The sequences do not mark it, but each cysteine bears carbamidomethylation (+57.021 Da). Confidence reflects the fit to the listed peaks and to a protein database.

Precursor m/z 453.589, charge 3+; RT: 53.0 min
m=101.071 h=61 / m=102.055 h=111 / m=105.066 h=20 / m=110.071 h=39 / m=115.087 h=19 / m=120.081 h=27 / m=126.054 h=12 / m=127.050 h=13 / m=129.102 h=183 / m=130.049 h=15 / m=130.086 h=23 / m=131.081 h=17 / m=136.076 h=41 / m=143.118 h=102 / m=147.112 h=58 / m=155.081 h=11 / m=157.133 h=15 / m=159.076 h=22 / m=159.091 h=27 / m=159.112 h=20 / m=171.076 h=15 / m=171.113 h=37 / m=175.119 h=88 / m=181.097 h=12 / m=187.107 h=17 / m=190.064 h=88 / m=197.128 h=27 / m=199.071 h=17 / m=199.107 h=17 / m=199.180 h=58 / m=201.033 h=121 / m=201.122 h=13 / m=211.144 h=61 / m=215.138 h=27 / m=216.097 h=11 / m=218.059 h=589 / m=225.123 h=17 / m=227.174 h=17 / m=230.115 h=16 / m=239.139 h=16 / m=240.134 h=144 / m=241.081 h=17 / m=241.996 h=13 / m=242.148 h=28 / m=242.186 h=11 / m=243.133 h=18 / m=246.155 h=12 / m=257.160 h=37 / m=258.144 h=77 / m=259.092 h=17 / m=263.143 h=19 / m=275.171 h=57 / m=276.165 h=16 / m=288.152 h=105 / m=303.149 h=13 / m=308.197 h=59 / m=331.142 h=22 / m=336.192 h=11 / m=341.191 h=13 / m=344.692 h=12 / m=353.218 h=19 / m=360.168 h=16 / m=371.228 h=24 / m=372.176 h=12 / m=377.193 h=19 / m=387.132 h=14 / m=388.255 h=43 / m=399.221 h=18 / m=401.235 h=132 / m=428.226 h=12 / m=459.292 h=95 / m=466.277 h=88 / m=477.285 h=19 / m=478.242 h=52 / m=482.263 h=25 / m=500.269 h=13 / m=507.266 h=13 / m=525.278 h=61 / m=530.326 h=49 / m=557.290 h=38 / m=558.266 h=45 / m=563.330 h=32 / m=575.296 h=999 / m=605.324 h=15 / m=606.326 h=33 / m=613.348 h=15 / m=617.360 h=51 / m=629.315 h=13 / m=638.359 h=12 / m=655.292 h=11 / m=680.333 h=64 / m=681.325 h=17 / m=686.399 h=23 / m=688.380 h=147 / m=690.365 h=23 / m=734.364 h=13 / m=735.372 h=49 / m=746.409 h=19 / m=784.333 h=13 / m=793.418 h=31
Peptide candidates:
1. LKELEESAAIQK (90%)
Mods: none
Chemical formula: C59H103N15O21
Calculated monoisotopic mass: 1357.7453 Da
Share of listed intensity explained: 18%
Bond coverage: 9 of 11
Protein: Monoacylglycerol lipase ABHD6 (Abhd6, Q8R2Y0)
Position in protein: 188-199
Order not fixed by the main ion series: L1-K2, L4-E5
Fragment matches: Q immonium = 101.07, E immonium = 102.06, y1-H2O = 129.10, y1-NH3 = 130.09, y1 = 147.11, b2 = 242.19, y2-H2O = 257.16, y2-NH3 = 258.14, y2 = 275.17, b3-H2O = 353.22, b3 = 371.23, y3 = 388.26, y4 = 459.29, y5 = 530.33, b5 = 613.35, y6 = 617.36, y7 = 746.41
Likely interfering peptide: GCIPTMAR (2+, m/z 453.22): y1 = 175.12, b2 = 218.06, y2 = 246.16, b3 = 331.14, y3 = 377.19, y4 = 478.24, y5 = 575.30, y6 = 688.38

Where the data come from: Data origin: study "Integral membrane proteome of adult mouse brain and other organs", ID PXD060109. The sample derives from Mus musculus. The sample: genotype: wild type; material: bladder; extract: integral membrane fraction (carbonate-extracted); time: adult. Protein cleavage by trypsin.